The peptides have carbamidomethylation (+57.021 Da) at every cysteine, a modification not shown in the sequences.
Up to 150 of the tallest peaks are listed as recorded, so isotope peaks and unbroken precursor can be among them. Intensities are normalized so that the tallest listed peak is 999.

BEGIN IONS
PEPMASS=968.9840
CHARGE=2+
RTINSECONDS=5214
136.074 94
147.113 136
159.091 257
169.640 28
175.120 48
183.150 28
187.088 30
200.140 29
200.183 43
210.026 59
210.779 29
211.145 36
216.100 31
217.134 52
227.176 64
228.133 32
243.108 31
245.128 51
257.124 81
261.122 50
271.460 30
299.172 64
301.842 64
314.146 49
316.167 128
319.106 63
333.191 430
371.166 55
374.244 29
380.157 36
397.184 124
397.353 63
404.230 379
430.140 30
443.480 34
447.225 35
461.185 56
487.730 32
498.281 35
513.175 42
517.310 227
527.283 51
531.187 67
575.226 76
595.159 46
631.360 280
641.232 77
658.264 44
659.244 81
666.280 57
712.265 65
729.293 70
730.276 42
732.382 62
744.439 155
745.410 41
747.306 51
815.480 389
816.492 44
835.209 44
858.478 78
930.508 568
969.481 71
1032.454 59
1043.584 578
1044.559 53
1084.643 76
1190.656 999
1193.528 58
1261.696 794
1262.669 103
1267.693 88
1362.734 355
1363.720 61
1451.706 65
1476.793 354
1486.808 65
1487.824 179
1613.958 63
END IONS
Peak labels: 147.11 (y1) | 333.19 (y2) | 404.23 (y3) | 517.31 (y4) | 631.36 (y5) | 744.44 (y6) | 815.48 (y7) | 930.51 (y8) | 1043.58 (y9) | 1190.66 (y10) | 1261.70 (y11) | 1362.73 (y12) | 1476.79 (y13) | 257.12 (b3) | 314.15 (b4) | 461.19 (b5) | 575.23 (b6) | 747.31 (b8) | 1193.53 (b12) | 316.17 (y2-17) | 397.18 (b5-64) | 658.26 (b7-18) | 659.24 (b7-17) | 729.29 (b8-18) | 730.28 (b8-17) | 200.14 (internal-LN-28) | 216.10 (internal-NT) | 228.13 (internal-LN) | 243.11 (internal-GQG) | 299.17 (internal-ALN) | 319.11 (internal-GM[+15.9949]N) | 447.23 (internal-AFLD) | 159.09 (immonium W)
Top hit: AGQGM[+15.9949]NTAFLDALNLAWK
Reliability: 0.99
Could also be: none
Modifications: oxidation on M5 | Chemical formula: C86H133N23O26S | Share of listed intensity explained: 73% | Bond coverage: 15 of 17 | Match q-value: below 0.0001 | Protein match: Phenol 2-monooxygenase (SMACR_06784, A0A8S8ZNQ0) | Observed mass: 1935.953 Da | Stretches of unproven order: A1-Q3

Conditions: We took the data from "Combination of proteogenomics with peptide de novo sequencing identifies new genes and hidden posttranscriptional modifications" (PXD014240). Taxon: Sordaria macrospora. Sample details: strain: R19027 (wild type); genotype: wild type; genome: PRJNA391581; material: mycelium; time: 7 days; medium: BMM liquid medium; method: trypsin digestion, pH 8. The proteins underwent trypsin digestion.